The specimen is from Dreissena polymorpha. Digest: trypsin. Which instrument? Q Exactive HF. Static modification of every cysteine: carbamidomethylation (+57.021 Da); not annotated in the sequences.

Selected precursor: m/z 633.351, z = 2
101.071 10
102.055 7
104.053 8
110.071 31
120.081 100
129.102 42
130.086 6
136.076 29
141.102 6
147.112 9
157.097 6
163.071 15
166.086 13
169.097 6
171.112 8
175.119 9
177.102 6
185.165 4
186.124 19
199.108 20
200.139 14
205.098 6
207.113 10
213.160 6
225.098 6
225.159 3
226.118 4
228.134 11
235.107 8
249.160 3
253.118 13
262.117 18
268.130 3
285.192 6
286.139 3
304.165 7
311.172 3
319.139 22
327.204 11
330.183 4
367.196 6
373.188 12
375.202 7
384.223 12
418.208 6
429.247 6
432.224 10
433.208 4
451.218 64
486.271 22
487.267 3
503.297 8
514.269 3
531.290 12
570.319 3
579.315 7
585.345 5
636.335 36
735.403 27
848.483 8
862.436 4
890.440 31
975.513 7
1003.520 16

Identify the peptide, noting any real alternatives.
VGFNLVGKPTSF
Reliability: 0.99

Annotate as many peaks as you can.
166.09 (y_1), 253.12 (y_2), 451.22 (y_4), 579.32 (y_5), 636.34 (y_6), 735.40 (y_7), 848.48 (y_8), 157.10 (b_2), 304.17 (b_3), 418.21 (b_4), 531.29 (b_5), 235.11 (y_2-H2O), 433.21 (y_4-H2O), 514.27 (b_5-NH3), 129.10 (a_2), 503.30 (a_5), 171.11 (internal-PT-CO), 177.10 (internal-GF-CO), 185.17 (internal-LV-CO), 186.12 (internal-GK), 199.11 (internal-PT), 200.14 (internal-NL-CO), 205.10 (internal-GF), 213.16 (internal-LV), 228.13 (internal-NL), 262.12 (internal-FN), 268.13 (internal-PTS-H2O), 285.19 (internal-VGK), 286.14 (internal-PTS), 319.14 (internal-GFN), 327.20 (internal-NLV), 375.20 (internal-FNL), 384.22 (internal-NLVG), 432.22 (internal-GFNL), 120.08 (imm(F))

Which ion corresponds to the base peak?
You are looking at imm(F) at m/z 120.081, which corresponds to the immonium ion of phenylalanine.

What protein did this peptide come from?
Sushi, von Willebrand factor type A, EGF and pentraxin domain-containing protein 1 (DPMN_082738, A0A9D3Y9T2), residues 1624 to 1635 (not unique: other genes encoding it, 1).

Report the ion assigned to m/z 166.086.
m/z 166.086 is identified as y_1, representing the last residue (F), charge 1+.